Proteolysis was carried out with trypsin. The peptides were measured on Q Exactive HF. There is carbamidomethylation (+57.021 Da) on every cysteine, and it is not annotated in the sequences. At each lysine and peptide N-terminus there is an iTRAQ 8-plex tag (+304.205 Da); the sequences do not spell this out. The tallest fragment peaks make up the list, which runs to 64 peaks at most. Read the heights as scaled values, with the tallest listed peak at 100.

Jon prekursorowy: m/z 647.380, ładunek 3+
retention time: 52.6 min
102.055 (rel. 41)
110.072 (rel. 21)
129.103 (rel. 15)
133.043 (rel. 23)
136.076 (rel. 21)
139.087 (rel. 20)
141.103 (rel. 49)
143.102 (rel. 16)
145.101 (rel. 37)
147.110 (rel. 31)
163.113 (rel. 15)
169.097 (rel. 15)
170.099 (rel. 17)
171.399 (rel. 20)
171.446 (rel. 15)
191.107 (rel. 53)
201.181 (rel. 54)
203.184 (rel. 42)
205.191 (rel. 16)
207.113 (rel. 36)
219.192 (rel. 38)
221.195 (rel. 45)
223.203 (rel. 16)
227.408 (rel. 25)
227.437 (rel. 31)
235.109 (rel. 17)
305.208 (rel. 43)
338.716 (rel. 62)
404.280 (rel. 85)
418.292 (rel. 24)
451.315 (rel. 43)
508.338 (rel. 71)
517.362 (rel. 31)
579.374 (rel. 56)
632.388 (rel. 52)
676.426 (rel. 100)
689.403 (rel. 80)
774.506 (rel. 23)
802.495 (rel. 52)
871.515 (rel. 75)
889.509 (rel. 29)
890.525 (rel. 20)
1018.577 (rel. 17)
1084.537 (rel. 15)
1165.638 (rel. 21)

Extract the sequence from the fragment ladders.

The 3+ precursor ion, m/z 647.380, has neutral mass 1939.118 Da.

y ions in order from the C-terminus, measured from water plus a proton (19.018):
y1 451.315: +432.297 = K(+304.21)
y2 508.338: +57.023 = G
y3 579.374: +71.036 = A
y4 676.426: +97.052 = P
Gap from the last y ion to MH+: 1263.70 = an open gap

b ions read from the N-terminal end; the starting point is a proton (1.007):
b1 404.280: +403.273 = V with the terminal +304.21
b2 517.362: +113.082 = L/I
b3 632.388: +115.026 = perhaps D
b4 689.403: +57.015 = G
b5 802.495: +113.092 = L/I
b? 1165.638: +363.143 = an open gap

Across the two ladders, b 1165.638 to the complement of y 676.426: 99.07 = V

Together the steps give VL(115.026 Da)GL(363.143 Da)VPAGK, with each open stretch written as its mass. I and L are not distinguished.

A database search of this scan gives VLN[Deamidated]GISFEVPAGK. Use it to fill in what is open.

115.026 Da is N[Deamidated], whose residues add up to 115.027.
363.143 Da is SFE, whose residues add up to 363.143.
The whole peptide comes to 1939.124 Da, against 1939.118 measured.

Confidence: very high, 99%
Peak identities: 451.315 is y(1), 508.338 is y(2), 579.374 is y(3), 676.426 is y(4), 338.716 is y(4)(2+), 404.280 is b(1), 517.362 is b(2), 632.388 is b(3), 689.403 is b(4), 802.495 is b(5), 1165.638 is b(8), 871.515 is b(6)-18, 1018.577 is b(7)-18, 141.103 is int(PA-28), 169.097 is int(PA), 102.055 is Imm-E, 305.208 is whole tag